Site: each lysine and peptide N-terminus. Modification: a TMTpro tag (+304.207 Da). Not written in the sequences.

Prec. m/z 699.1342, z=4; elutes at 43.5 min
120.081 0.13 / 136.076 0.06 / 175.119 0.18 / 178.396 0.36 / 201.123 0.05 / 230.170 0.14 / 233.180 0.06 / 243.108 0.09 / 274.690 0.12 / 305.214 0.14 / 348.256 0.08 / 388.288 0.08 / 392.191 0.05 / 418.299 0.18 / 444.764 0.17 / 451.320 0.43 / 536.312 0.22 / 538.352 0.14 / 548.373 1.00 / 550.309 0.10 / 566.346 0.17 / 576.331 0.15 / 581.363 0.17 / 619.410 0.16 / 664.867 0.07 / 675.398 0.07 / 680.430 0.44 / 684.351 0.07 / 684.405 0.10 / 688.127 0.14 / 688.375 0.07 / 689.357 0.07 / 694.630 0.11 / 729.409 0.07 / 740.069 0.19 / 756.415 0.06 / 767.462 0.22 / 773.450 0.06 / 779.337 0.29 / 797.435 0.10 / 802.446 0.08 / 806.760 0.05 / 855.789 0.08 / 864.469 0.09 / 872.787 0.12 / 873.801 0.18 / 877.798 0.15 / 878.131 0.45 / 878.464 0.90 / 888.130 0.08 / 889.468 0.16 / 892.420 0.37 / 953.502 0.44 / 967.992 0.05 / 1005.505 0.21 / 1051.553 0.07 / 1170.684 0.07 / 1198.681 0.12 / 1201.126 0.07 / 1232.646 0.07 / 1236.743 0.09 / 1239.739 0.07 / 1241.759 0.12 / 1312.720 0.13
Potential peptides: no peptide assigned
Neutral mass: 2792.508 Da

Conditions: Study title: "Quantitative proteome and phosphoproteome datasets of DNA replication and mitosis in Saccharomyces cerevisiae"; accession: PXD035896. Material from Saccharomyces cerevisiae was analysed. Sample details: strain: W303; material: cells; genotype: wild type; medium: YEPD (yeast extract, peptone, glucose); method: TMT isobaric labelling. Digest: trypsin. Which fragmentation method? HCD.